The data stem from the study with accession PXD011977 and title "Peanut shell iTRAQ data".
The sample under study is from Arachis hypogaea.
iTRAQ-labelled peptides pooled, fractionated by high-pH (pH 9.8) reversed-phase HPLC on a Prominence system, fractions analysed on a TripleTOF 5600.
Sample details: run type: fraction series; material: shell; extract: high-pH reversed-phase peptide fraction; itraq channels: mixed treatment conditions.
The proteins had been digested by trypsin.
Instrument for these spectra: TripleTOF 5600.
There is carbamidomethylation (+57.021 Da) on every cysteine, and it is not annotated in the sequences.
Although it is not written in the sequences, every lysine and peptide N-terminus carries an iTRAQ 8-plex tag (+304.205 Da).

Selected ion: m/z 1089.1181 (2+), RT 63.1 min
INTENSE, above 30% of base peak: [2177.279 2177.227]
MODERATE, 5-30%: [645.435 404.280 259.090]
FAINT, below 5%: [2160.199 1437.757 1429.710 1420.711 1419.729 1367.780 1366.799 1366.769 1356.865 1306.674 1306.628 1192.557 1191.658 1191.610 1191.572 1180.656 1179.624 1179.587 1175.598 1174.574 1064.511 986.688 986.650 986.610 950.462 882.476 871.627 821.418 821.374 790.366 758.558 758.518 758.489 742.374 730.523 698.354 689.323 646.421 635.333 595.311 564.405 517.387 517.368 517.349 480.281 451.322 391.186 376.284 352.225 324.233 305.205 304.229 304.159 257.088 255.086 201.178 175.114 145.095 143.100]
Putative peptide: VLQILDQLEGEMISER
Confidence: probable, 90%
Chemical formula: C87[13C]7H161N24[15N]O31S
Matched intensity: 13%
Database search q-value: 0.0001
Neutral mass: 2176.222 Da
Stretches of unproven order: L5-D6, Q7-E9, G10-I13, E15-R16
Fragment ions: {"b1": 404.280, "b3": 645.435, "b6": 986.610, "b4": 758.518, "y10": 1191.572, "a1": 376.284, "b2": 517.368, "y3": 391.186, "y2": 304.159, "y7": 821.374}